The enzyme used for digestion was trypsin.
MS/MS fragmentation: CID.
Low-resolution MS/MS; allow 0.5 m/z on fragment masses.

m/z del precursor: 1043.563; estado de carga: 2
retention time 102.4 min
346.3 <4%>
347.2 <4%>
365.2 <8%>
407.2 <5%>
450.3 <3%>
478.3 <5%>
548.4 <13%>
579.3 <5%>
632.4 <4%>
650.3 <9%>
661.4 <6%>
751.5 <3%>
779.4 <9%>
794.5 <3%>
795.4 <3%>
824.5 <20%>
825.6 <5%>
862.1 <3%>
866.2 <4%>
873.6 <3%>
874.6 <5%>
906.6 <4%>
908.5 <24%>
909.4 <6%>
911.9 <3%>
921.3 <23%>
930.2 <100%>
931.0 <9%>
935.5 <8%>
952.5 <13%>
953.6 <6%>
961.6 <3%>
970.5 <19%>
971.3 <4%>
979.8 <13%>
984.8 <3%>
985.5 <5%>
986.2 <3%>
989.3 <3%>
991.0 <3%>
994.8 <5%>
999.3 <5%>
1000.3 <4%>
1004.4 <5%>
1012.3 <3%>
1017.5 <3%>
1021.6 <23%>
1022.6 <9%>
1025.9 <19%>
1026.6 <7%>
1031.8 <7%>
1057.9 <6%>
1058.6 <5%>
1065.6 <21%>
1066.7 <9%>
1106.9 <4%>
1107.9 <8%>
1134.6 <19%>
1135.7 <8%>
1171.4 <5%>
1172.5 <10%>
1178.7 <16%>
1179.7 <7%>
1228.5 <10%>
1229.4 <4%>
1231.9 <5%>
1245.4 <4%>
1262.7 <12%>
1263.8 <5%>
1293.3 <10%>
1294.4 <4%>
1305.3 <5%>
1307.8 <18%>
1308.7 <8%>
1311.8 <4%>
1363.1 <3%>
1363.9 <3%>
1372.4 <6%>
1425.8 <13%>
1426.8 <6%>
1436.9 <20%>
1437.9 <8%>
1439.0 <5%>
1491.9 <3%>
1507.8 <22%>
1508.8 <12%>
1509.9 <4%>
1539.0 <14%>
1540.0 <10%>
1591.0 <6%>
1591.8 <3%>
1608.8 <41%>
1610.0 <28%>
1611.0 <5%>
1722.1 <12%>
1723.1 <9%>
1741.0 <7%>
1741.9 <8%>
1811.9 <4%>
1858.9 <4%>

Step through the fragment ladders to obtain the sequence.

Given a precursor m/z of 1043.563 and a charge of 2+, the neutral mass equals 2085.111 Da.

We read the y series from the C-terminus, starting from water plus a proton (19.018):
y? 346.3: +327.3 = an unassigned stretch
y? 548.4: +202.1 = possibly A + M, or D + S, or T + T (order not shown)
y? 661.4: +113.0 = L/I
y? 824.5: +163.1 = Y
y? 952.5: +128.0 = K/Q
y? 1065.6: +113.1 = L/I
y? 1178.7: +113.1 = L/I
y? 1307.8: +129.1 = E
y? 1436.9: +129.1 = E
y? 1507.8: +70.9 = A
y? 1608.8: +101.0 = T
y? 1722.1: +113.3 = L/I
Delta (MH+ - last y): 364.0 = an unassigned stretch

With a proton (1.007) as the starting point, the b ladder from the N-terminus reads:
b? 365.2: +364.2 = an unassigned stretch
b? 478.3: +113.1 = L/I
b? 579.3: +101.0 = T
b? 650.3: +71.0 = A
b? 779.4: +129.1 = E
b? 908.5: +129.1 = E
b? 1021.6: +113.1 = L/I
b? 1134.6: +113.0 = L/I
b? 1262.7: +128.1 = K/Q
b? 1425.8: +163.1 = Y
b? 1539.0: +113.2 = L/I
b? 1741.0: +202.0 = possibly A + M, or D + S, or T + T (order not shown)
b? 1811.9: +70.9 = A
Subtracting water and the last b ion from MH+: 256.2 = a mass that would fit K/Q + K/Q

Combined: [364.2 Da]LTAEELL(K/Q)YL[202.0 Da]A[256.2 Da]. These steps give only the mass of each gap. Read L as L or I.

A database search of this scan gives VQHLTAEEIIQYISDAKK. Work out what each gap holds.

364.2 Da is VQH, whose residues add up to 364.186.
202.0 Da is SD, whose residues add up to 202.059.
256.2 Da is KK, whose residues add up to 256.190.
Whole peptide: calculated 2085.111 Da, measured 2085.111.

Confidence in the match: very strong, 99%
Fragment annotation:
- 346.3: y3
- 548.4: y5
- 661.4: y6
- 824.5: y7
- 952.5: y8
- 1065.6: y9
- 1178.7: y10
- 1307.8: y11
- 1436.9: y12
- 1507.8: y13
- 1608.8: y14
- 1722.1: y15
- 930.2: y16^2
- 365.2: b3
- 478.3: b4
- 579.3: b5
- 650.3: b6
- 779.4: b7
- 908.5: b8
- 1021.6: b9
- 1134.6: b10
- 1262.7: b11
- 1425.8: b12
- 1539.0: b13
- 1741.0: b15
- 1811.9: b16
- 935.5: y8-NH3
- 921.3: y16-H2O^2
- 632.4: b6-H2O
- 450.3: a4
- 751.5: a7
- 825.6: y7 isotope
- 909.4: b8 isotope
- 953.6: y8 isotope
- 1022.6: b9 isotope
- 1066.7: y9 isotope
- 1135.7: b10 isotope
- 1179.7: y10 isotope
- 1263.8: b11 isotope
- 1308.7: y11 isotope
- 1426.8: b12 isotope
- 1437.9: y12 isotope
- 1508.8: y13 isotope
- 1540.0: b13 isotope
- 1610.0: y14 isotope
- 1723.1: y15 isotope
- 1741.9: b15 isotope